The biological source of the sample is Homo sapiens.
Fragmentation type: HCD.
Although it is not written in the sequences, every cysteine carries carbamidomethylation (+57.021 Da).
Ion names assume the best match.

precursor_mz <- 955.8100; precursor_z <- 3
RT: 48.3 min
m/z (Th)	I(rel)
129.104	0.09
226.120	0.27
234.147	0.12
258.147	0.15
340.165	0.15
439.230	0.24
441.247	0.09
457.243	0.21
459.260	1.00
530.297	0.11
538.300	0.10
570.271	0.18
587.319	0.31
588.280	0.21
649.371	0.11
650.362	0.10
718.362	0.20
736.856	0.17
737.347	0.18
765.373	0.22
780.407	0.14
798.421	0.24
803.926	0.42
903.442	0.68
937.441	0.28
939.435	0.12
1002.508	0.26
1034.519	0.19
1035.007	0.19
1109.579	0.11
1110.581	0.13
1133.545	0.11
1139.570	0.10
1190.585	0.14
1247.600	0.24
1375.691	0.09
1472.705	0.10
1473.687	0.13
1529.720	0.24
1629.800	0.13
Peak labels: [(234.15, "y2"), (459.26, "y4"), (530.30, "y5"), (587.32, "y6"), (718.36, "y7"), (903.44, "y9"), (1002.51, "y10"), (1133.55, "y11"), (1190.59, "y12"), (1247.60, "y13"), (1472.71, "y15"), (736.86, "y15(2+)"), (1529.72, "y16"), (765.37, "y16(2+)"), (1034.52, "y21(2+)"), (1139.57, "y23(2+)"), (457.24, "b5"), (588.28, "b6"), (798.42, "b8"), (129.10, "y1-18"), (441.25, "y4-18"), (340.17, "b4-18"), (439.23, "b5-18"), (570.27, "b6-18"), (780.41, "b8-18"), (1375.69, "b14-18"), (226.12, "internal PQ"), (258.15, "internal TGV")]
Call: AQTGVMPLPQN(deam)VVGPQGGMVGQMGAPQSK
Match probability: 65%
Close rivals: AQTGVMPLPQ(deam)NVVGPQGGMVGQMGAPQSK (prob. 30%)
Localization is not certain.
From protein: Stromal membrane-associated protein 1 (SMAP1, Q8IYB5) | Protein positions: 380-408